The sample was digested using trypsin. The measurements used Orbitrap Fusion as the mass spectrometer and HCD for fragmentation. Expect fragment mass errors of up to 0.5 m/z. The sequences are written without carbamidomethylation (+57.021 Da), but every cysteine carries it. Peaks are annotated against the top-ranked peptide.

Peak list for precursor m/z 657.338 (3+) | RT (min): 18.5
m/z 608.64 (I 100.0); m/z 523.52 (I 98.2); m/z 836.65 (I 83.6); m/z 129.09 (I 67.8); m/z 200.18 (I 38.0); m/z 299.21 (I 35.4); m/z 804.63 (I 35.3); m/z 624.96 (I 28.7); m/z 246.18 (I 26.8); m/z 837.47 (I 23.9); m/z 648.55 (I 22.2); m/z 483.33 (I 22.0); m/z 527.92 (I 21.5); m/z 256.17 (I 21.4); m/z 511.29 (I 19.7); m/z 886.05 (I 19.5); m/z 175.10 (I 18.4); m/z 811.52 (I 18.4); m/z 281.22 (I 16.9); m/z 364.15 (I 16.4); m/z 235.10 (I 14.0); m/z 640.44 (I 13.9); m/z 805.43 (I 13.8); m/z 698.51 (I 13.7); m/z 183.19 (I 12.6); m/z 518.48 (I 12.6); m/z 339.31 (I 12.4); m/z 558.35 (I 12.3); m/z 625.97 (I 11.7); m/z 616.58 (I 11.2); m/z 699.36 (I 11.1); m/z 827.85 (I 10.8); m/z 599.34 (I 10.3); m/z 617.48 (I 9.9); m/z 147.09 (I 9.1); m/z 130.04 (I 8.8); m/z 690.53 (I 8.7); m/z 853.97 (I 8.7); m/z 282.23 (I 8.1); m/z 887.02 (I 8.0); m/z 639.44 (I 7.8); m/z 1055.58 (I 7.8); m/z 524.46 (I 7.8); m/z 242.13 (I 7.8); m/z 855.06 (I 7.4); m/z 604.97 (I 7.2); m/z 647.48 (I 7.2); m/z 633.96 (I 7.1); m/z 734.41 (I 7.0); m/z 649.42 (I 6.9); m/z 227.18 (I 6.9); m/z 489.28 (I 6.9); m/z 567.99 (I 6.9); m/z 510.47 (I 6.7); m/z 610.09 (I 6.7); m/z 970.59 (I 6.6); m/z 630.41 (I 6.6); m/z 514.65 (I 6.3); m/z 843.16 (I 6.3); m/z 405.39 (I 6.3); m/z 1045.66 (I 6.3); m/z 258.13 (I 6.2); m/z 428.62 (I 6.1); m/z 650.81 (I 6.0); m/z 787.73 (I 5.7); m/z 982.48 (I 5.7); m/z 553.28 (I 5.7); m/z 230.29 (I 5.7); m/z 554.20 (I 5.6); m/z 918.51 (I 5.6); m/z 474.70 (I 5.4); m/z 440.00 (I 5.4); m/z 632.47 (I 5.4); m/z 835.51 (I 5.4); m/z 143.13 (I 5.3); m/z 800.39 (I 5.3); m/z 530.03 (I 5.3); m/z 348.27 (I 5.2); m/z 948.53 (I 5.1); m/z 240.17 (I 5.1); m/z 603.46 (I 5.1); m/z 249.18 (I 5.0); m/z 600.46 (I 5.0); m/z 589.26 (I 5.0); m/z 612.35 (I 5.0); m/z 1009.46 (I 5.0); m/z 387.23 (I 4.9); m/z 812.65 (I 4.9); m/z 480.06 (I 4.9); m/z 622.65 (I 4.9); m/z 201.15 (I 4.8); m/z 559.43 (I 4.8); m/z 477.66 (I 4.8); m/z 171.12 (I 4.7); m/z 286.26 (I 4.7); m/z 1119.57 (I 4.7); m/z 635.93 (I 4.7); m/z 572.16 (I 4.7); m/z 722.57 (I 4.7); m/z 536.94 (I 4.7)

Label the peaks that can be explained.
| m/z | ion |
|---|---|
| 129.09 | y1-18 |
| 147.09 | y1 |
| 183.19 | b2-17 |
| 200.18 | b2 |
| 258.13 | y2-18 |
| 281.22 | b3-18 |
| 299.21 | b3 |
| 518.48 | y4 |
| 608.64 | b16^3+ |
| 734.41 | y6 |
| 835.51 | y7 |
| 836.65 | y14^2+ |
| 886.05 | y15^2+ |
| 982.48 | y8 |
| 1119.57 | y9 |

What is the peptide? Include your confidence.
AKVPLQTLHM[+15.9949]TSENQEK [firm]

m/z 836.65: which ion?
Identity of m/z 836.65: y14^2+ - the last 14 residues (PLQTLHMTSENQEK), charge 2+.

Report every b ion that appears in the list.
b2, b3 and b16.